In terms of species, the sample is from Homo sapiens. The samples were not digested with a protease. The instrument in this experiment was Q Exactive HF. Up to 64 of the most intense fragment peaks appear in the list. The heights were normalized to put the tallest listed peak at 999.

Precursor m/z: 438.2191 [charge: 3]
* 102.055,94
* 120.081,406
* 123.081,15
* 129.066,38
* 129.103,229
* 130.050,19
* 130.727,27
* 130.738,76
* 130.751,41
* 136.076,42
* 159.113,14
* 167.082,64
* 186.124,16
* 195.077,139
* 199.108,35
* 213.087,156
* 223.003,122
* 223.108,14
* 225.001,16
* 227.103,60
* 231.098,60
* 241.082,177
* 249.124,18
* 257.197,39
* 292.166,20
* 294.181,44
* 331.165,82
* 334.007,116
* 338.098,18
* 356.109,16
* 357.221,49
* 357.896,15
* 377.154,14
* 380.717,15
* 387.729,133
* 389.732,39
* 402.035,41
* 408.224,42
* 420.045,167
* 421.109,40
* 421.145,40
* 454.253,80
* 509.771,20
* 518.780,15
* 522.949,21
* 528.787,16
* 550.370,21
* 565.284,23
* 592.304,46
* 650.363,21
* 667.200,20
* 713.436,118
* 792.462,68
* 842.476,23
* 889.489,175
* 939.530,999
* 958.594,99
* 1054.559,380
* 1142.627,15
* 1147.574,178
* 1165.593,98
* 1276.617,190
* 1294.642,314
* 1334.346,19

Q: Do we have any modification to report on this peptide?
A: No, none to report.

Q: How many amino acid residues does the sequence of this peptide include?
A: It contains 10 residues.

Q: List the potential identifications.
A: EEDPEYKKKF (confident)

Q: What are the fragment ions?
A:
y2	294.181
y4	550.370
y5	713.436
y5++	357.221
y6	842.476
y7	939.530
y8	1054.559
y9++	592.304
b9	1147.574
y8-H2O++	518.780
y9-H2O	1165.593
b2-H2O	241.082
b3-H2O	356.109
b9-H2O++	565.284
a1	102.055
a2	231.098
internal-PE-CO	199.108
internal-DP	213.087
internal-PE	227.103
internal-KK	257.197
internal-YK	292.166
imm F	120.081
imm Y	136.076